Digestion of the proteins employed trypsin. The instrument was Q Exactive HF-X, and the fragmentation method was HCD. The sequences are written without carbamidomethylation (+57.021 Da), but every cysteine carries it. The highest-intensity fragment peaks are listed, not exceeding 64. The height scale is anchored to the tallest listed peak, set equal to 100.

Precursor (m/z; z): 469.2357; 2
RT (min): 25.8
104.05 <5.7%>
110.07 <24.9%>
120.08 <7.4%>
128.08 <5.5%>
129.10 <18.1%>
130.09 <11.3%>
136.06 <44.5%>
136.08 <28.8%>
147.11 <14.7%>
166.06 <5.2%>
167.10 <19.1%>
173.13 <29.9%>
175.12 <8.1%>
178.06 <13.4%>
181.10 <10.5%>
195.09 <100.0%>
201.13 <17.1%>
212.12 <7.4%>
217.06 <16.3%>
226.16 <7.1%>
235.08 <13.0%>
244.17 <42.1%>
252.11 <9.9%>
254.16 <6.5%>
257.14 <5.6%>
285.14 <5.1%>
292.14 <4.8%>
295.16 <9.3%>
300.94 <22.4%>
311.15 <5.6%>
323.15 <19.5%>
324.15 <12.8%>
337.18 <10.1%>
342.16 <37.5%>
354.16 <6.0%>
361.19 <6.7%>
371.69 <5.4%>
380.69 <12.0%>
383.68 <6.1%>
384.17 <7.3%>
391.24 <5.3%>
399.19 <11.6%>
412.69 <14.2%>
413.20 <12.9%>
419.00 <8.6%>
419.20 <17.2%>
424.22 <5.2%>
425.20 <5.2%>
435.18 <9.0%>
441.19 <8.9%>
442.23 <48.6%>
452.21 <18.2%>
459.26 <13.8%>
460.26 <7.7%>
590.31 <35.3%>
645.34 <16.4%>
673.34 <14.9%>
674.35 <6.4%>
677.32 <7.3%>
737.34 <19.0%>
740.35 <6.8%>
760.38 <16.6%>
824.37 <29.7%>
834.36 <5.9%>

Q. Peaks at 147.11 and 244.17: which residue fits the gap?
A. Taking the difference yields 97.06, in agreement with proline (P), residue mass 97.05.

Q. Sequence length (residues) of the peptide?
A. Residues: 8.

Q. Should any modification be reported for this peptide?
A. Affirmative: oxidation on M3.

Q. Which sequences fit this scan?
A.
- LSM[Oxidation]MSQPK (0.95)

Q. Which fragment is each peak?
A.
m/z 104.05: immonium M
m/z 129.10: y1-H2O
m/z 130.09: y1-NH3
m/z 147.11: y1
m/z 173.13: a2
m/z 201.13: b2
m/z 226.16: y2-H2O
m/z 244.17: y2
m/z 380.69: y7-CH4SO++
m/z 412.69: y7++
m/z 459.26: y4
m/z 590.31: y5
m/z 673.34: y6-CH4SO
m/z 737.34: y6
m/z 760.38: y7-CH4SO
m/z 824.37: y7

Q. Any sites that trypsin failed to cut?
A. There are none.

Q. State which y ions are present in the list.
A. y1, y2, y4, y5, y6 and y7.

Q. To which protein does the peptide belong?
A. Membrane protein insertase YidC (oxaAA, A0A2X0SB37, Brochothrix thermosphacta), residues 194 to 201 (not unique: other genes encoding it, 1).

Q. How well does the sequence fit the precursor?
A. Error +17.0 ppm vs. calculated m/z 469.2277.